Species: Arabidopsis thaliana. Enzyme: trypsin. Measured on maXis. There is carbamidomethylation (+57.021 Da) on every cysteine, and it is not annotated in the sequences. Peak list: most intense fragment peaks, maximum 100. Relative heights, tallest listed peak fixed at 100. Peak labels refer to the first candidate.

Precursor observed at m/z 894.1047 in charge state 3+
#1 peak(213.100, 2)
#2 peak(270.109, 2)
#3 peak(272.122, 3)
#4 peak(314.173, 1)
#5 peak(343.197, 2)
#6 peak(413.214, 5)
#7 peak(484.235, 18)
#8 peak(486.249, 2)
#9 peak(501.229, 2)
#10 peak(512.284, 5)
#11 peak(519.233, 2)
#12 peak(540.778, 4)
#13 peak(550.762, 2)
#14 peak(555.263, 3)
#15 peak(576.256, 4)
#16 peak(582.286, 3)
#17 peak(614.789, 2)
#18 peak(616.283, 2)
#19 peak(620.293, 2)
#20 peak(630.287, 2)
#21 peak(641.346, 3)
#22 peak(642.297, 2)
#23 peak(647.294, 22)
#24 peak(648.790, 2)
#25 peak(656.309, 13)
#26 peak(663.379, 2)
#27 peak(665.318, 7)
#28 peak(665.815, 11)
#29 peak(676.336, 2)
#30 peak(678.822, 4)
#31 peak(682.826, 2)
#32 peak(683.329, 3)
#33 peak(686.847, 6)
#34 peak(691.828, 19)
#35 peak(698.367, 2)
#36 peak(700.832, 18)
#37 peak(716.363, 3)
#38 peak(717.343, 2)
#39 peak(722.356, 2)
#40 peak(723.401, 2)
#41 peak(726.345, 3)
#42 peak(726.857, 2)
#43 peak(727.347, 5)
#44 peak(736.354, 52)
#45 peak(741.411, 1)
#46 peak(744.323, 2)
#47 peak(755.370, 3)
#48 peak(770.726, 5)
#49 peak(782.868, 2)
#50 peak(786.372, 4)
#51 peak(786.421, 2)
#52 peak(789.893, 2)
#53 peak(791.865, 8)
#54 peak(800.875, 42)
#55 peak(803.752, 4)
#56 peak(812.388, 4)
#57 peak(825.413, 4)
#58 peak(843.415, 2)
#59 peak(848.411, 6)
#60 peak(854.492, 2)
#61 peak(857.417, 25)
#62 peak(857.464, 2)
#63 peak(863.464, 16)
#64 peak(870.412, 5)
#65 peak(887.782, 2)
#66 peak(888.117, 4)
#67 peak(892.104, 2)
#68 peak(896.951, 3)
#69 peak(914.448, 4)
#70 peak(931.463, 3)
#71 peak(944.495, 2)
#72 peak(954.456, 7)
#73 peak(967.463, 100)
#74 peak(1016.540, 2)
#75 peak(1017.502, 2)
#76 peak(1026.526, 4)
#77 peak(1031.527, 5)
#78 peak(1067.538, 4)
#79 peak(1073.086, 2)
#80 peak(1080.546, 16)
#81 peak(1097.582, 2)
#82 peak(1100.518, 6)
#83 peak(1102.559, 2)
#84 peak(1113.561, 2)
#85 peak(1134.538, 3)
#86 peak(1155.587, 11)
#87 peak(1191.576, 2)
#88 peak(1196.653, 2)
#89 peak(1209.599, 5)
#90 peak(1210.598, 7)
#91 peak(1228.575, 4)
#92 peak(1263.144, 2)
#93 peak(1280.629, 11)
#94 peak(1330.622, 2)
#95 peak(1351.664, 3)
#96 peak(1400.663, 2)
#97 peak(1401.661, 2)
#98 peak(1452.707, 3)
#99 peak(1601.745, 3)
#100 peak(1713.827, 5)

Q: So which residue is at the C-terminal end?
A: Histidine, H.

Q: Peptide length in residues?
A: Residue count: 26.

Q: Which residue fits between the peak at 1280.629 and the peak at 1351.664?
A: Delta = 71.035; match: alanine (A) (residue mass 71.037).

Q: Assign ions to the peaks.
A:
213.100  y2 +GH
413.214  y4 +SI
512.284  y5 +V
698.367  y6 +W
870.412  y8 +GD
967.463  y9 +P
484.235  y9++
1080.546  y10 +L
540.778  y10++
1209.599  y11 +E
1280.629  y12 +A
1351.664  y13 +A
676.336  y13++
1452.707  y14 +T
726.857  y14++
1017.502  y20++
576.256  b5
647.294  b6 +A
914.448  b9 +PLG
1100.518  b11 +GE
550.762  b11++
1228.575  b12 +Q
614.789  b12++
665.318  b13++ +T
1400.663  b14 +A
700.832  b14++
736.354  b15++ +A
800.875  b16++ +E
1713.827  b17 +L
1134.538  b22++
1191.576  y11-H2O
726.345  b7-H2O
656.309  b13-H2O++
691.828  b14-H2O++
727.347  b15-H2O++
791.865  b16-H2O++
848.411  b17-H2O++
270.109  int PGD
272.122  int AAE
314.173  int AEL
582.286  int PLGGEQ
665.815  b13++ M+1
1401.661  b14 M+1

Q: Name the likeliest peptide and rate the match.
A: HFGSFAPLGGEQTAAELPGDWVSIGH (high, 90%)

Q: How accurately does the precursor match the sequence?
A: The deviation from the calculated m/z of 894.0979 is +7.6 ppm.